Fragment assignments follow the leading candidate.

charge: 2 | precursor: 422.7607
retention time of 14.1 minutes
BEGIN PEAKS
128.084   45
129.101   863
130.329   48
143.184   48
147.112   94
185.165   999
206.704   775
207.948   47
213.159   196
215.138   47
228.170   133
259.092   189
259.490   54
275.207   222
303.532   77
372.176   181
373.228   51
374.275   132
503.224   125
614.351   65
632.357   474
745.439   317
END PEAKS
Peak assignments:
147.11  y1+
275.21  y2+
374.28  y3+
632.36  y5+
745.44  y6+
373.23  y6++
213.16  b2+
129.10  y1-H2O+
614.35  y5-H2O+
185.17  a2+
228.17  internal VK
259.09  internal EE
372.18  internal LEE
Candidate peptides:
  VLEEVKK, 0.90
  VIEEVKK, 0.05
Leucine and isoleucine cannot be told apart here.
Mods: none | Calculated monoisotopic mass: 843.5066 Da | Share of listed intensity explained: 76% | Observed mass: 843.507 Da | Order not shown by the fragments: none

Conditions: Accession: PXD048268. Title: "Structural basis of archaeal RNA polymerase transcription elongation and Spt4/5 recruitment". The origin of the sample is Pyrococcus furiosus. Recorded for this sample: material: His-tag affinity eluate from cell lysate; genotype: His-tagged rpoD (RNA polymerase subunit D); treatment: pulldown bait: His-tagged RNA polymerase; time: 12 hours growth; medium: half-strength SME with yeast extract, peptone, pyruvate; setting: 95 °C, anaerobic. Digestion of the proteins employed trypsin. The experiment used Q Exactive HF as its mass spectrometer.